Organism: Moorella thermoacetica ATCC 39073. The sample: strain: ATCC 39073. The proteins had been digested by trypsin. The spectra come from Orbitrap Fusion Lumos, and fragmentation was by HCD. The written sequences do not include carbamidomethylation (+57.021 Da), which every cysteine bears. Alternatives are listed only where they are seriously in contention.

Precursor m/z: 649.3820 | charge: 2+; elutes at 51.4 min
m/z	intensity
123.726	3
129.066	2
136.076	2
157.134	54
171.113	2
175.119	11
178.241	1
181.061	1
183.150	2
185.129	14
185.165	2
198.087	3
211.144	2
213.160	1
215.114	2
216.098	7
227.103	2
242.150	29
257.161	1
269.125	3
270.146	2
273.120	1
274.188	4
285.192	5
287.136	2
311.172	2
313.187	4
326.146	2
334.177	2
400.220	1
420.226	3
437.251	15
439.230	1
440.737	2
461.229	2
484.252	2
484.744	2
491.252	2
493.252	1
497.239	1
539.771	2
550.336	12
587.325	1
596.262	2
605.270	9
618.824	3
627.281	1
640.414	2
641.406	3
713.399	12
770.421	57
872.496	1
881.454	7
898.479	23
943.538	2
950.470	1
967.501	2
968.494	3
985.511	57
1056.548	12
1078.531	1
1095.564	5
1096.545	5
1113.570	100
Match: AVALAATIGGQAVR (strong)
Precursor error: -1.5 ppm
Bond coverage: 7 of 13
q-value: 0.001
Measured neutral mass: 1296.749 Da
Ion assignments: 175.119: y1, 274.188: y2, 587.325: y6, 872.496: y9, 943.538: y10, 171.113: b2, 242.150: b3, 257.161: y2-NH3